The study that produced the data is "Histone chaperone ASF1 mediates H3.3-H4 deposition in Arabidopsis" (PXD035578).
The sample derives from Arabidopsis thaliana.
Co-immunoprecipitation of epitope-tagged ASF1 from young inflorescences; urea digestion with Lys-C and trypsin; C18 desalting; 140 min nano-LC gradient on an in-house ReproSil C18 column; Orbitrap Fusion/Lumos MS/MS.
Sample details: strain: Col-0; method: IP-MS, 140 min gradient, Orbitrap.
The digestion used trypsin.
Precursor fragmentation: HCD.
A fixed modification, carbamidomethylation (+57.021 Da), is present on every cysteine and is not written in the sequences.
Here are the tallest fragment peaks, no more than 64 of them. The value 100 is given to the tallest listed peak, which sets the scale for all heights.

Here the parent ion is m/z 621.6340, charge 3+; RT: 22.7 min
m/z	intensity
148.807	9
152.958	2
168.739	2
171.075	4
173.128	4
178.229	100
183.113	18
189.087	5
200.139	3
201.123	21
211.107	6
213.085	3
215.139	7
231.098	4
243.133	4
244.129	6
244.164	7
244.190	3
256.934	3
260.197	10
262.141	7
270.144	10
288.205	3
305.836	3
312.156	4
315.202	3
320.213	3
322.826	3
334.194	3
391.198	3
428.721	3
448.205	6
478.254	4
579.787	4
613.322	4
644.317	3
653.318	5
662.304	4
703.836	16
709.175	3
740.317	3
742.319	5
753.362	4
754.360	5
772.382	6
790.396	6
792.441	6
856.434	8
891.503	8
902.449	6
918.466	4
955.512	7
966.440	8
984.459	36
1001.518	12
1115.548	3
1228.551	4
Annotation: 262.14 (y2 +DK); 448.21 (y4 +GE); 662.30 (y6 +DV); 790.40 (y7 +K); 653.32 (y11(2+)); 703.84 (y12(2+) +T); 244.13 (y2-H2O); 772.38 (y7-H2O); 579.79 (y10-H2O(2+)); 211.11 (b2-H2O); 201.12 (a2)
Match: EVEVTEEEKKDVGEDK - fairly confident, 90%
Modified residues: none | Formula: C77H127N19O34 | Theoretical neutral mass: 1861.8793 Da | Mass error: +0.5 ppm | Precursor neutral mass: 1861.880 Da